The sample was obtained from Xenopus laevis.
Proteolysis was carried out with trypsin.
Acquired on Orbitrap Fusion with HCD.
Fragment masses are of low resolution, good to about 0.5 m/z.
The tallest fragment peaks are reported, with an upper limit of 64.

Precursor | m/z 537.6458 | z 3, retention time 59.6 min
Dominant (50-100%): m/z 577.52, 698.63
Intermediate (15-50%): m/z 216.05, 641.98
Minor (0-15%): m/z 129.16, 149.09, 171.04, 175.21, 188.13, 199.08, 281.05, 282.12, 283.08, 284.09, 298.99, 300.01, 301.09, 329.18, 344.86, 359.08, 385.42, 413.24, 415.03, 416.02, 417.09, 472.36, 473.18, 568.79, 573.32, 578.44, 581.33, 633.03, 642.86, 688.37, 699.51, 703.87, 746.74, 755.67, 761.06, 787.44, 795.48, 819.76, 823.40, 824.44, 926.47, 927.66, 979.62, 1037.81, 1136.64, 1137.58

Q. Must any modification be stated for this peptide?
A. No, there is none to report.

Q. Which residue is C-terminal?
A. R, that is, arginine.

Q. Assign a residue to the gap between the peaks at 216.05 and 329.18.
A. That is a gap of 113.13, so it matches leucine or isoleucine (L/I) (residue mass 113.08).

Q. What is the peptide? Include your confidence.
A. TNIEPLRVDTLIAR
Estimated confidence: 99%

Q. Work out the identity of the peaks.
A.
| m/z | ion |
|---|---|
| 175.21 | y1 |
| 359.08 | y3 |
| 573.32 | y5 |
| 688.37 | y6 |
| 787.44 | y7 |
| 577.52 | y10^2 |
| 641.98 | y11^2 |
| 698.63 | y12^2 |
| 755.67 | y13^2 |
| 216.05 | b2 |
| 329.18 | b3 |
| 633.03 | y11-H2O^2 |
| 199.08 | b2-NH3 |
| 188.13 | a2 |

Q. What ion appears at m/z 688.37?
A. m/z 688.37: y6, the last 6 residues (DTLIAR), charge 1+.

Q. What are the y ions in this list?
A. y1, y3, y5, y6, y7, y10, y11, y12 and y13.

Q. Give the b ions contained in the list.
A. b2 and b3.